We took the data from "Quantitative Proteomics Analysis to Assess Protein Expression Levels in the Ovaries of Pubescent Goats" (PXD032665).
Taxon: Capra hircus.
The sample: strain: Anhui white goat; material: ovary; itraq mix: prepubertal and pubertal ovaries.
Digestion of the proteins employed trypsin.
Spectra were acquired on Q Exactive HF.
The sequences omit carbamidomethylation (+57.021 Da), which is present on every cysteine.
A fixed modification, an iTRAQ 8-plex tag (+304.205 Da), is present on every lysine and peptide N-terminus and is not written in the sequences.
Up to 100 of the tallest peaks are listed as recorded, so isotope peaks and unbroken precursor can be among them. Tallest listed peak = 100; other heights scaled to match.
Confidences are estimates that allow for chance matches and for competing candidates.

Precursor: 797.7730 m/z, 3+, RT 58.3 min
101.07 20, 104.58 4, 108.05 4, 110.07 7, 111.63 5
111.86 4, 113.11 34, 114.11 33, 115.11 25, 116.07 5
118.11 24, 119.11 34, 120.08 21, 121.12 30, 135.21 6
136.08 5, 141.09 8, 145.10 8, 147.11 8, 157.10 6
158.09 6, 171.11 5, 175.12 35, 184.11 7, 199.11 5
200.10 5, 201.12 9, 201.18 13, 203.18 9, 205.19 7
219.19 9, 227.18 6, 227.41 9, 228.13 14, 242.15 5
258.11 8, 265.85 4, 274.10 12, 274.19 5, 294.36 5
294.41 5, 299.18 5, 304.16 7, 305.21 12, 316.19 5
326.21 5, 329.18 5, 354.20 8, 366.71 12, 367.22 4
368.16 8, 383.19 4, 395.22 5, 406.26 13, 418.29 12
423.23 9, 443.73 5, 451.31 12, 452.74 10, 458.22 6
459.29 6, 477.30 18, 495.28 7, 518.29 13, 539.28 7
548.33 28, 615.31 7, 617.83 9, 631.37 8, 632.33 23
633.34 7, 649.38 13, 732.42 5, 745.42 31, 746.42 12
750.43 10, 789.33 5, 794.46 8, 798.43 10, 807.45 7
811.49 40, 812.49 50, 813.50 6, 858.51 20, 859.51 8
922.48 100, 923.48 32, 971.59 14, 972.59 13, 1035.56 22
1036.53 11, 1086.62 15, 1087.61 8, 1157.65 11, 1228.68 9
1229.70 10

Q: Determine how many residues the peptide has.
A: Residue count: 20.

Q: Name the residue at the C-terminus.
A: R (arginine).

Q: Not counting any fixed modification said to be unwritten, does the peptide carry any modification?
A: No, none to report.

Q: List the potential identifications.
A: TAATTGDIQAADLLLNTLER, very strong

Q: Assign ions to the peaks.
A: Imm-Q 101.07, reporter 113.11, reporter 114.11, reporter 115.11, reporter 118.11, reporter 119.11, reporter 121.12, y1-17 158.09, y1 175.12, internal-QA 200.10, internal-LL 227.18, internal-LN 228.13, internal-IQ 242.15, internal-AAD 258.11, internal-TGD 274.10, y2 304.16, internal-LNT 329.18, b1 406.26, b2-18 459.29, b2 477.30, y4 518.29, b3 548.33, y5-17 615.31, b4-18 631.37, y5 632.33, y5 isotope 633.34, b4 649.38, b5-18 732.42, y6 745.42, y6 isotope 746.42, b5 750.43, b6 807.45, y7 858.51, y7 isotope 859.51, b7 922.48, b7 isotope 923.48, y8 971.59, y8 isotope 972.59, b8 1035.56, y9 1086.62, y9 isotope 1087.61, y10 1157.65, y11 1228.68